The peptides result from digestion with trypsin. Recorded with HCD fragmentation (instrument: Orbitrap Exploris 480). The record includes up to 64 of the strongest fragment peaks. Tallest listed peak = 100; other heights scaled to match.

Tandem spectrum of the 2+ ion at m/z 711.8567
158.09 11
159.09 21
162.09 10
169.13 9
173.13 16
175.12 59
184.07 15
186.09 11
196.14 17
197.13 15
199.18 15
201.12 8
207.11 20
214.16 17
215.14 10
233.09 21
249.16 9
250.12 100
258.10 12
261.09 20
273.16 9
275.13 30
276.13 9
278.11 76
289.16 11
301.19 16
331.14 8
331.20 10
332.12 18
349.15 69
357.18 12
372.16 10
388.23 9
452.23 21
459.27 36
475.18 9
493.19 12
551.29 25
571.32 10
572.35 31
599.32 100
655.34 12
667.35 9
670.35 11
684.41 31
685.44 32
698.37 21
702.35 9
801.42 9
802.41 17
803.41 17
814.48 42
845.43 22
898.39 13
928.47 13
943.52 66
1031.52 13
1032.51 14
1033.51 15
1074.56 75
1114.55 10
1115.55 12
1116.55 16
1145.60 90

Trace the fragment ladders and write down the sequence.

Neutral mass 1421.699 Da (precursor m/z 711.8567, 2+).

y ladder as read from the C-terminus, with water plus a proton (19.018) as the base:
y1 175.12: +156.10 = R
y3 388.23: +213.11 = a gap that fits G + R, or N + V (order open)
y4 459.27: +71.04 = A
y5 572.35: +113.08 = L/I
y6 685.44: +113.09 = L/I
y7 814.48: +129.04 = E
y8 943.52: +129.04 = E
y9 1074.56: +131.04 = M
y10 1145.60: +71.04 = A
Whole peptide (MH+) minus the last y ion: 277.11 = a gap that fits N + Y (order open)

The b ions, taken from the N-terminus, build up from a proton (1.007):
b2 278.11: +277.10 = a gap that fits N + Y (order open)
b3 349.15: +71.04 = A

Putting the steps together: [gap 277.10]AMEELLA[gap 213.11]R. This is not a full sequence. L = Leu or Ile.

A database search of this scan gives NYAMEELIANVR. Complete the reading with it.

Gap 277.10 -> NY (277.106)
Gap 213.11 -> NV (213.111)
The peptide's calculated mass is 1421.697 Da.

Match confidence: high, 99%
Peak annotations: 175.12 y1 | 388.23 y3 | 459.27 y4 | 572.35 y5 | 685.44 y6 | 814.48 y7 | 943.52 y8 | 1074.56 y9 | 1145.60 y10 | 278.11 b2 | 349.15 b3 | 158.09 y1-NH3 | 261.09 b2-NH3 | 331.14 b3-H2O | 332.12 b3-NH3 | 250.12 a2 | 186.09 int AN